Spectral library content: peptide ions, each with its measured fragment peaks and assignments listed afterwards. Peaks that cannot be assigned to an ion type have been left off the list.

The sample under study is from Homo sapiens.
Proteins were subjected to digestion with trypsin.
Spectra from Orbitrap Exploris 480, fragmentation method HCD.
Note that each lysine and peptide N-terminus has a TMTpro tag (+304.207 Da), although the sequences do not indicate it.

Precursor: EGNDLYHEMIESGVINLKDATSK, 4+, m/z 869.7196
110.071 999 imm(H)
136.076 308 imm(Y)
239.114 48 int HE-CO
267.109 148 int HE
301.130 49 int YH
305.215 138 intact tag
430.173 47 int YHE
434.257 78 b1
451.320 173 y1
538.352 97 y2
567.281 240 b7²⁺
631.802 478 b8²⁺
639.400 79 y3
697.323 137 b9²⁺
710.437 148 y4
720.349 546 b4
742.949 46 y8²⁺
753.865 53 b10²⁺
818.386 51 b11²⁺
825.463 123 y5
833.432 457 b5
921.052 49 y12²⁺
968.500 99 a6
996.497 600 b6
Match confidence: secure, 99%

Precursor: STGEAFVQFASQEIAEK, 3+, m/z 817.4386
120.081 999 imm(F)
191.118 51 int AF-CO
216.098 117 int SQ
219.113 51 int AF
228.134 126 int VQ
248.139 52 int QF-CO
258.109 83 int QE
276.134 49 int QF
305.215 113 intact tag
345.141 79 int SQE
347.172 47 int QFA
392.247 54 b1
451.320 398 y1
493.296 47 b2
550.316 59 b3
580.362 303 y2
651.400 436 y3
679.358 311 b4
722.401 66 a5
750.395 877 b5
764.484 181 y4
869.469 117 a6
893.527 81 y5
897.464 786 b6
968.539 50 a7
996.532 321 b7
1108.616 61 y7
1124.591 191 b8
Match confidence: secure, 99%

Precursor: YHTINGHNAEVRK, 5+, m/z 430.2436
110.071 999 imm(H)
136.076 96 imm(Y)
195.088 33 int GH
303.172 67 b2²⁺
305.215 194 intact tag
344.691 56 b3-H2O²⁺
353.696 53 b3²⁺
353.748 39 y3²⁺
440.282 95 a1
451.320 118 y1
453.788 31 y5²⁺
468.278 219 b1
487.256 32 b6-NH3²⁺
510.809 64 y6²⁺
605.336 30 b2
Match confidence: secure, 99%